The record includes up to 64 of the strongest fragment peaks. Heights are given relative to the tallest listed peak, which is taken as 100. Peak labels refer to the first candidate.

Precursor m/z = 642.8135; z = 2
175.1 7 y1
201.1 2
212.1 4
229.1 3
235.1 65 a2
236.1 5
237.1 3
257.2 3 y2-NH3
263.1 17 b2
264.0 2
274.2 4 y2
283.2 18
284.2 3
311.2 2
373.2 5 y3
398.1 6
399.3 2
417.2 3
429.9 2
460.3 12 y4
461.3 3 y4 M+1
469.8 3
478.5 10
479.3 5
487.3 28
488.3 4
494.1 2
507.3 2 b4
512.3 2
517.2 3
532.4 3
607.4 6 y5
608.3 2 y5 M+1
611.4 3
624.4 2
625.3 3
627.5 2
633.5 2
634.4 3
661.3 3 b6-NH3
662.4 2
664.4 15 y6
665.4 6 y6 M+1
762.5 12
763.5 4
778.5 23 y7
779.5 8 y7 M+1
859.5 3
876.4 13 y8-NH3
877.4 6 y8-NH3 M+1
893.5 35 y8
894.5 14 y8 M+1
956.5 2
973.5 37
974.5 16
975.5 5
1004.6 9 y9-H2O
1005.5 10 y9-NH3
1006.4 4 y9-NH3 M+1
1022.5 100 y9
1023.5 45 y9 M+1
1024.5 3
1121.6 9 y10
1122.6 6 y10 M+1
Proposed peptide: YVEDNGFSVVR (0.99)
Formula: C57H85N15O19
Monoisotopic mass: 1283.6146 Da
Intensity explained: 67%
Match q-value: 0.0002
Neutral mass: 1283.612 Da
Order not fixed by the main ion series: none

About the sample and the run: An anaerobic enrichment culture dominated by Acetobacterium wieringae (with a minor Comamonas sp.) was grown on H2/bicarbonate with or without isoprene to find proteins involved in isoprene reduction to methylbutene. Label-free comparative metaproteomics of replicate cultures from both conditions was combined with metagenome-assembled genomes. Experimental condition: organism: enrichment culture (Acetobacterium wieringae and Comamonas sp.); material: cells; medium: H2/bicarbonate minimal medium; treatment: no isoprene; time: 10 days. Proteolysis was carried out with trypsin. The peptide ions were fragmented by HCD; the mass spectrometer was Orbitrap Fusion Lumos. The fragment scans are low resolution (about ±0.5 m/z).